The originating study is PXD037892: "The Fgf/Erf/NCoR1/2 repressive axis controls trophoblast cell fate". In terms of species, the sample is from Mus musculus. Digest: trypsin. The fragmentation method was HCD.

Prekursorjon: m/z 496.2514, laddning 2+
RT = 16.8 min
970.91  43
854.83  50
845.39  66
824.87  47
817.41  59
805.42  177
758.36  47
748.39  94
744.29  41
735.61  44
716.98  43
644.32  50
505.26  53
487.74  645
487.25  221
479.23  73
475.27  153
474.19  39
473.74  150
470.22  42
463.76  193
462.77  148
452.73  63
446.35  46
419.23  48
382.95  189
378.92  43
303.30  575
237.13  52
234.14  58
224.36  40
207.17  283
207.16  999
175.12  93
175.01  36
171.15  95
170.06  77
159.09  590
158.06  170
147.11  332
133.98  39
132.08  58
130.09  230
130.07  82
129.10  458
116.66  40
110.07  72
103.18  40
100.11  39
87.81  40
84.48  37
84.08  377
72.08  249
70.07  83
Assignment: WGSRPSSSK (near certain, 98%)
Mods: none; Formula: C42H66N14O14; Mass error: -0.0 ppm; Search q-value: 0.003; Protein's organism: Mus musculus; Residues the ladder does not order: S3-R4, P5-S7
Marked peaks: parent-NH3^2 (487.74); imm. W (159.09); y1-H2O (129.10); imm. K-NH3 (84.08); y1 (147.11); y1-NH3 (130.09); b4 (487.25); y8 (805.42); y7 (748.39); imm. P (70.07); b8 (845.39); y2 (234.14); y5 (505.26); b7 (758.36)